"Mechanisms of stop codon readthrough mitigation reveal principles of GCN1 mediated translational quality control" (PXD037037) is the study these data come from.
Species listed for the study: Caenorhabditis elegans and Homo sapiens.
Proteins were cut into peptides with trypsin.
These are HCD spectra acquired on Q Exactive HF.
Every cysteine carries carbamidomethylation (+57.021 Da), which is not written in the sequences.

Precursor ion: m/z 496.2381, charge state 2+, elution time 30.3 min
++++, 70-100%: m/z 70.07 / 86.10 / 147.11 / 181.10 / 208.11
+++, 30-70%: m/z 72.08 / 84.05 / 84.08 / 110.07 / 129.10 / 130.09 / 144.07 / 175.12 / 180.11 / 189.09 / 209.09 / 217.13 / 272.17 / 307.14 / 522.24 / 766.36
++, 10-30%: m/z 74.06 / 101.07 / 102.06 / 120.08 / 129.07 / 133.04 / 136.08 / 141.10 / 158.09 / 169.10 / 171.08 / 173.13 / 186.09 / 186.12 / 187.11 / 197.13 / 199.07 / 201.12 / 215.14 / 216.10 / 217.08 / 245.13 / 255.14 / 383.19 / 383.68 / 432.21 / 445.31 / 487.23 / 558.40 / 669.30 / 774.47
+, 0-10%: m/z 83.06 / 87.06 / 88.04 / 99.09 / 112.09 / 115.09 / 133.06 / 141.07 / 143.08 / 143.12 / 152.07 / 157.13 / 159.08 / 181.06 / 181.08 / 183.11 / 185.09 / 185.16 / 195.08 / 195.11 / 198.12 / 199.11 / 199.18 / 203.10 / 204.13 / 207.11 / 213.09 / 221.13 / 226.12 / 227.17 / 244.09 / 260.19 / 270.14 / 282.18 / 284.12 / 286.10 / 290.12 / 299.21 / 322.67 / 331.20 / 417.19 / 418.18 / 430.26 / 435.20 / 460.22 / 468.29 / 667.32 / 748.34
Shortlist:
- QPPFSQCK - near certain, 99%
Formula: C43H66N12O13S
Monoisotopic mass: 990.4593 Da
Precursor error: +2.4 ppm
Bond coverage: 7 of 7
Species: Caenorhabditis elegans
Measured neutral mass: 990.462 Da
Residues the ladder does not order: none
Peak annotations:
70.07  immonium P
84.05  immonium Q-NH3
84.08  immonium K-NH3
101.07  a1
120.08  immonium F
129.10  y1-H2O
130.09  y1-NH3
133.04  immonium C(cam)
147.11  y1
198.12  a2
208.11  b2-H2O
209.09  b2-NH3
226.12  b2
290.12  y2-NH3
307.14  y2
383.68  y6++
417.19  y3-H2O
418.18  y3-NH3
432.21  y7++
435.20  y3
460.22  int PFSQ
487.23  parent-H2O++
522.24  y4
667.32  b6-H2O
669.30  y5
748.34  y6-H2O
766.36  y6